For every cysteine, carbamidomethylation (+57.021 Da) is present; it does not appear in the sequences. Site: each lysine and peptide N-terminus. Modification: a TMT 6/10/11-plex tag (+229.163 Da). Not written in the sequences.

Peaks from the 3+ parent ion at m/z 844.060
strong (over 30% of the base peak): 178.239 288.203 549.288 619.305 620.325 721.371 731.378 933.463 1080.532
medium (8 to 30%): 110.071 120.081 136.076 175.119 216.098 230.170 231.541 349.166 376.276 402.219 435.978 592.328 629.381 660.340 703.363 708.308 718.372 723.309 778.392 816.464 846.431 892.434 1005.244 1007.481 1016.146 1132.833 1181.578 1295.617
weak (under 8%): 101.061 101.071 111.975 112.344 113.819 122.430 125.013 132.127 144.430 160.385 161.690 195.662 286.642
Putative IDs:
1. GDFATGNNNDNTFSQVSEDLR: near certain
Matched intensity: 64%; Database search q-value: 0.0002; Protein: Fibrinogen alpha chain (FGA, A0ABI7Z0H7)
What each peak is: 101.071 = imm Q; 120.081 = imm F; 175.119 = y1; 216.098 = internal NT; 230.170 = cleaved tag; 288.203 = y2; 402.219 = b2; 549.288 = b3; 592.328 = a4; 619.305 = y5; 620.325 = b4; 703.363 = b5-H2O; 718.372 = y6; 721.371 = b5; 778.392 = b6; 846.431 = y7; 892.434 = b7; 933.463 = y8; 1080.532 = y9; 1181.578 = y10; 1295.617 = y11

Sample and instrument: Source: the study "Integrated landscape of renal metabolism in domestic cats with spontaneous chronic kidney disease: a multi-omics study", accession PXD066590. Organism of origin: Felis catus. The sample: material: kidney medulla. Digestion: trypsin. The mass spectrometer was Orbitrap Fusion Lumos.